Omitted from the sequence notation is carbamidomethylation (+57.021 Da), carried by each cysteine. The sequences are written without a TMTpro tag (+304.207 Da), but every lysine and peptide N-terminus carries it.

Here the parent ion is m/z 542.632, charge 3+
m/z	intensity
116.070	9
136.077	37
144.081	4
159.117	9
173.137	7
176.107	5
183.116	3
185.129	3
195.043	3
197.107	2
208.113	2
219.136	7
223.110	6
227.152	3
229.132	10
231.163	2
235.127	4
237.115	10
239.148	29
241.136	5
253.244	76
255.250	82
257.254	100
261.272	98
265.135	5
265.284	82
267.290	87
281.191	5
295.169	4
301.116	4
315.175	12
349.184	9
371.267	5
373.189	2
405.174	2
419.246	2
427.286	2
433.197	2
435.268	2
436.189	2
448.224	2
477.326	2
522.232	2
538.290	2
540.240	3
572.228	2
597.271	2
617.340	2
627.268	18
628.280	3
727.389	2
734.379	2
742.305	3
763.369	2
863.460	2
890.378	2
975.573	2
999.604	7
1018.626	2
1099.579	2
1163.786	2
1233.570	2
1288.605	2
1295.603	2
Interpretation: KFDSSYDR
Confidence: good, 90%
Chemical formula: C60[13C]14H114N14[15N]4O22
Calculated monoisotopic mass: 1624.8706 Da
Intensity explained: 9%
Backbone bonds with an ion: 3 of 7
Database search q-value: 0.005
Measured neutral mass: 1624.874 Da
Residues the ladder does not order: K1-F2, S5-R8
Peak identities: 136.077 (imm Y); 627.268 (y(5)); 999.604 (b(3)); 742.305 (y(6)); 540.240 (y(4)); 436.189 (y(3)-NH3); 522.232 (y(4)-H2O)

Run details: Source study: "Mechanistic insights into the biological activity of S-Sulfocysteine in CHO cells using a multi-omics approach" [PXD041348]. The specimen is from Cricetulus griseus. The study examines how S-sulfocysteine, a cysteine derivative used in feeds, is taken up and metabolized by antibody-producing CHO-K1 GS cells during a fed-batch process. Cells fed cysteine or S-sulfocysteine were sampled over culture days for metabolomics and TMT-based proteomics. These runs are high-pH fractions of one TMT-multiplexed day-10 proteome sample. Experimental condition: run type: fraction series; strain: CHO-K1 GS; material: cells; extract: tryptic peptides, high pH reversed-phase fraction; fraction: fraction 2. The digesting enzyme was trypsin. Mass spectrometer used: timsTOF Pro.